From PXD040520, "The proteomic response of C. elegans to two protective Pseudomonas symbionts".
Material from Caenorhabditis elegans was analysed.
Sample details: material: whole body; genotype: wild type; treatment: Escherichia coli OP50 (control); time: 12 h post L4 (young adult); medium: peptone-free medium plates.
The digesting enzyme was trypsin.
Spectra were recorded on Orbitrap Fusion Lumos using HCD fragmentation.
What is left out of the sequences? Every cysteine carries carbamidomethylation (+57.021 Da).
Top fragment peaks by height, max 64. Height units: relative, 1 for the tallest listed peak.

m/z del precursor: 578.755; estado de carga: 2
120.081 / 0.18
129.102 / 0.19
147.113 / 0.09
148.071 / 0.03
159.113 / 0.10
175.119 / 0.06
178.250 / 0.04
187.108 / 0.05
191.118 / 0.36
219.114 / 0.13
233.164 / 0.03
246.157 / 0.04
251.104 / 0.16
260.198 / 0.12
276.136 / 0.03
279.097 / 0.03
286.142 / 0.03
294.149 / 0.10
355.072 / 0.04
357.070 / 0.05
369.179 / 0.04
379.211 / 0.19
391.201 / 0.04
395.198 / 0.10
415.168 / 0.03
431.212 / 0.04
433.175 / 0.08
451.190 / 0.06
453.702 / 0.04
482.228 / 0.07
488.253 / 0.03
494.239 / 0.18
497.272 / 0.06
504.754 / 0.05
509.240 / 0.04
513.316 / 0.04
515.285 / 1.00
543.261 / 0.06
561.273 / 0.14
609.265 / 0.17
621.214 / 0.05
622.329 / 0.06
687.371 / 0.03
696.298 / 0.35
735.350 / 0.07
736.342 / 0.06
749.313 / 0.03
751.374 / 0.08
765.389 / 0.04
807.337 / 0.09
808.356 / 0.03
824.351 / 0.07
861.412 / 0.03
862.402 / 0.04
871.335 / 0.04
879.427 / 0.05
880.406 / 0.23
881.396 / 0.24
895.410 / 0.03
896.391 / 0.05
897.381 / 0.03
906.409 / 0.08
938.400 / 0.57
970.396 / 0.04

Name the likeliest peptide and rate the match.
AFGGQSN(+0.98)DFGR
Probability: 0.99

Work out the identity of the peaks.
y1 175.119; y3 379.211; y4 494.239; y5 609.265; y6 696.298; y7 824.351; y9 938.400; b2 219.114; b3 276.136; y7-NH3 807.337; a2 191.118; Imm-F 120.081